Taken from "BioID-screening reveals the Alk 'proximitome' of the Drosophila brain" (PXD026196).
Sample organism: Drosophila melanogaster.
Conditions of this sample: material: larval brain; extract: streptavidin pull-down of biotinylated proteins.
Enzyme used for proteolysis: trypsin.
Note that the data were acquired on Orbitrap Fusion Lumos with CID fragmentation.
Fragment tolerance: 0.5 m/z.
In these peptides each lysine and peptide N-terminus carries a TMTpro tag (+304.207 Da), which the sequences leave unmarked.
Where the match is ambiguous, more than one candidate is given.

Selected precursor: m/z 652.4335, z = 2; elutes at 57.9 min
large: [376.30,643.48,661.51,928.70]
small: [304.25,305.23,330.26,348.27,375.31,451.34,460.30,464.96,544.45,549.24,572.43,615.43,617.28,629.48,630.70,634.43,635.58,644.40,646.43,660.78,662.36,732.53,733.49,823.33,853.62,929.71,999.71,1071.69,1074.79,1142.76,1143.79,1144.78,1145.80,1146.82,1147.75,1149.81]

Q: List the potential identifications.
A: APVAPIK
Confidence: 0.90
Next best: none

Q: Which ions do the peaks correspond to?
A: 451.34 (y1), 661.51 (y3), 732.53 (y4), 928.70 (y6), 464.96 (y6^2+), 376.30 (b1), 572.43 (b3), 853.62 (b6), 348.27 (a1), 544.45 (a3), 615.43 (a4), 662.36 (y3 M+1), 733.49 (y4 M+1), 929.71 (y6 M+1)

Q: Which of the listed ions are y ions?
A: y1, y3, y4 and y6.